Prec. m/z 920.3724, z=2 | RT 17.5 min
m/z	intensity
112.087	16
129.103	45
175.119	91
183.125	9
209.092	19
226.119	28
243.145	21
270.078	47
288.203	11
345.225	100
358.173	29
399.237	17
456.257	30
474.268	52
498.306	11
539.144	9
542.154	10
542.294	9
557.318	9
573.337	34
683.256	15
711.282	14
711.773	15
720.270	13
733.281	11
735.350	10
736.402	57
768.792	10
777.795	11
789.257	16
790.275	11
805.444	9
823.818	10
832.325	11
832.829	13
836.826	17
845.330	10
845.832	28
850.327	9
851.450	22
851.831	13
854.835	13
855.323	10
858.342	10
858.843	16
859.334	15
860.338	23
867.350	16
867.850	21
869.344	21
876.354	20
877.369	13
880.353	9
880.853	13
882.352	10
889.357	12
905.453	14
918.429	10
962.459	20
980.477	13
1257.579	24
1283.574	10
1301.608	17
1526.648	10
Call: NKDQGTYEDYVEGLR + an iron(III) ion in place of three protons (+52.911 Da) (site open) - strong, 90%
Observed mass: 1838.730 Da
Assigned peaks: [(175.119, "y1"), (288.203, "y2"), (345.225, "y3"), (474.268, "y4"), (573.337, "y5"), (736.402, "y6"), (980.477, "y8"), (1301.608, "y11"), (243.145, "b2"), (539.144, "b4"), (456.257, "y4-H2O"), (962.459, "y8-H2O"), (854.835, "y14-NH3++"), (226.119, "b2-NH3"), (112.087, "imm R-NH3")]

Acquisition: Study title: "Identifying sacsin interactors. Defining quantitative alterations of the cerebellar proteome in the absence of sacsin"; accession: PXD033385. The study covers Homo sapiens and Mus musculus. Sample conditions: strain: SH-SY5Y; material: SH-SY5Y cells differentiated into neurons; genotype: wild type; treatment: anti-sacsin immunoprecipitation; extract: sacsin immunoprecipitation eluate; method: Q Exactive HF. The digestion used trypsin. Spectra were acquired by HCD fragmentation.